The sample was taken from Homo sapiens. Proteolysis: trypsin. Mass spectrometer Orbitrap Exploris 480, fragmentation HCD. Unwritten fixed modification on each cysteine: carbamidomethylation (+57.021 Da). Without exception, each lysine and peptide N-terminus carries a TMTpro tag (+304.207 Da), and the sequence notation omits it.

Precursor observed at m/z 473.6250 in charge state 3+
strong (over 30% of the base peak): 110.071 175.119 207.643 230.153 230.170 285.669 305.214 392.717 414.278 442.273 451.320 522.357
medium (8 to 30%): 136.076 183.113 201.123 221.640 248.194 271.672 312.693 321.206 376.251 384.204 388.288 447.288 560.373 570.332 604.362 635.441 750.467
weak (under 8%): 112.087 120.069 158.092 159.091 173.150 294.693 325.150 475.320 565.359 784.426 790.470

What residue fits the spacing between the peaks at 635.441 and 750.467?
Between the peaks lies a gap of 115.026, matching aspartate (D), for which the residue mass is 115.027.

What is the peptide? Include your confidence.
#1 HQVDLAK: near certain, 99%

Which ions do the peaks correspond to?
451.32 is y1 | 522.36 is y2 | 635.44 is y3 | 750.47 is y4 | 442.27 is b1 | 221.64 is b1++ | 570.33 is b2 | 285.67 is b2++ | 784.43 is b4 | 392.72 is b4++ | 384.20 is b4-NH3++ | 414.28 is a1 | 110.07 is Imm-H | 305.21 is cleaved tag

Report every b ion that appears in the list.
b1, b2 and b4.

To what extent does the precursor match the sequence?
Compared with the calculated m/z (473.6252), the error amounts to -0.5 ppm.

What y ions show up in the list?
y1, y2, y3 and y4.

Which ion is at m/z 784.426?
m/z: 784.426 | Ion: b4 | Description: the first 4 residues (HQVD), charge 1+